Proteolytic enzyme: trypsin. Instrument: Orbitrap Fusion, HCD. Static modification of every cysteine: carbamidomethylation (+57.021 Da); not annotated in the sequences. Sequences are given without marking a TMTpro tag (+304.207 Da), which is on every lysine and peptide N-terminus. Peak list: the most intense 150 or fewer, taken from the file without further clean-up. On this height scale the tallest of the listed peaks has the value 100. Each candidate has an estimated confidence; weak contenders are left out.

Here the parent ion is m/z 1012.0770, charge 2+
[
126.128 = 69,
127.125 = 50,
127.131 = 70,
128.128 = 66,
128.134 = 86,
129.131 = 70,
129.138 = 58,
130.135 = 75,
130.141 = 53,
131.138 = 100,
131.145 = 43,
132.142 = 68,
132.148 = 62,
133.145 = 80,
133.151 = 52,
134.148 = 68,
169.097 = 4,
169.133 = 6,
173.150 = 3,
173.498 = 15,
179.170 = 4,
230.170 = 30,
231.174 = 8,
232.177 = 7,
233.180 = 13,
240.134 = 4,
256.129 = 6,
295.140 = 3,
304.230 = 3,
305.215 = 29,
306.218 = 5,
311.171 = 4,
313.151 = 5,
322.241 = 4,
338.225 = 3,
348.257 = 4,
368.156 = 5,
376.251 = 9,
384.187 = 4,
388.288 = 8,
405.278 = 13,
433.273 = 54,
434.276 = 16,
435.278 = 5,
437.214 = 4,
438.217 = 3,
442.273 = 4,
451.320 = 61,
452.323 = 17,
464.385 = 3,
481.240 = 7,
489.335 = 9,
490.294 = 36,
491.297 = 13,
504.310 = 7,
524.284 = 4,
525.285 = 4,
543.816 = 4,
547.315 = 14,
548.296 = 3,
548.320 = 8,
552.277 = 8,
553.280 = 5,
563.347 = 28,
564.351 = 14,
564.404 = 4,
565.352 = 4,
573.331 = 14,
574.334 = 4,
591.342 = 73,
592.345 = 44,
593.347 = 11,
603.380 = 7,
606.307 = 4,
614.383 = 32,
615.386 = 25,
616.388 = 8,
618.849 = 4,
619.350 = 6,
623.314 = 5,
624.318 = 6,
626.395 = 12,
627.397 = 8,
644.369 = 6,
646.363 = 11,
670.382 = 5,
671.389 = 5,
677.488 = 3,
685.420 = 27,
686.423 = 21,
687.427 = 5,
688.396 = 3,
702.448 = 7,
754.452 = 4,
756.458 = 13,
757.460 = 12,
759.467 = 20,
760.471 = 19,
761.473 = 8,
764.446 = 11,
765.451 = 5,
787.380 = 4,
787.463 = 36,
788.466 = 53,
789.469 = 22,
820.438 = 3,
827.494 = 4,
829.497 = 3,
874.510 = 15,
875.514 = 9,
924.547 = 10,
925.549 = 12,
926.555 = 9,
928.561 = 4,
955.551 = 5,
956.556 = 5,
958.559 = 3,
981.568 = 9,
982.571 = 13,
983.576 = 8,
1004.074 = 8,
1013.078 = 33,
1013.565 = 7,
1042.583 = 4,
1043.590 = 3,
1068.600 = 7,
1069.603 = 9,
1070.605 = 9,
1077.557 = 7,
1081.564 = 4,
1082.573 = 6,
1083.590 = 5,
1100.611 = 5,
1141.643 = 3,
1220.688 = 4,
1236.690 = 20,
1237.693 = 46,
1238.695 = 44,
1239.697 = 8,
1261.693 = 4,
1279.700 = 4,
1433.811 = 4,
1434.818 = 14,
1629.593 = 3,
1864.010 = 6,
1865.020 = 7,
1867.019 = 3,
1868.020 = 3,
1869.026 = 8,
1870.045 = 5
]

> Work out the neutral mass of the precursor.
It comes to 2022.139 Da, via (m/z − 1.00728) × 2.

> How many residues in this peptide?
15 residues long.

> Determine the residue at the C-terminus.
That is lysine (K).

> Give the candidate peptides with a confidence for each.
QGTPVPASGPAAAYK (99%)

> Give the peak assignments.
reporter ion 131.138
reporter ion 128.134
reporter ion 133.145
reporter ion 130.135
b3 591.342
reporter ion 129.131
reporter ion 127.131
reporter ion 126.128
reporter ion 134.148
reporter ion 132.142
reporter ion 128.128
reporter ion 132.148
y1 451.320
reporter ion 129.138
b1 433.273
reporter ion 130.141
reporter ion 133.151
reporter ion 127.125
b3 iso1 592.345
reporter ion 131.145
b2 490.294
b5 787.463
y2 614.383
cleaved tag 305.215
a3 563.347
y3 685.420
y2 iso1 615.386
y3 iso1 686.423
y10 1236.690
a5 759.467
a5 iso1 760.471
y1 iso1 452.323
b1 iso1 434.276
a3 iso1 564.351
b3-H2O 573.331
a1 405.278
b2 iso1 491.297
y4 756.458
y4 iso1 757.460
b3 iso2 593.347
y6 924.547
y8 iso2 1070.605
y8 iso1 1069.603
y7 981.568
a5 iso2 761.473
y2 iso2 616.388
y8 1068.600
internal-PASGPA 481.240
b9-NH3 1082.573
internal-GTP 256.129
cleaved tag iso1 306.218
b7 955.551
b7 iso1 956.556
b1 iso2 435.278
y3 iso2 687.427
b4-H2O 670.382
internal-PASG 313.151
b8 1042.583
internal-PAAA 311.171
y5 827.494
b3-H2O iso1 574.334
internal-PA 169.097
y10++ 618.849
internal-PAA 240.134
a3 iso2 565.352
b8 iso1 1043.590
b4 688.396

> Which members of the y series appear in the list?
y1, y2, y3, y4, y5, y6, y7, y8 and y10.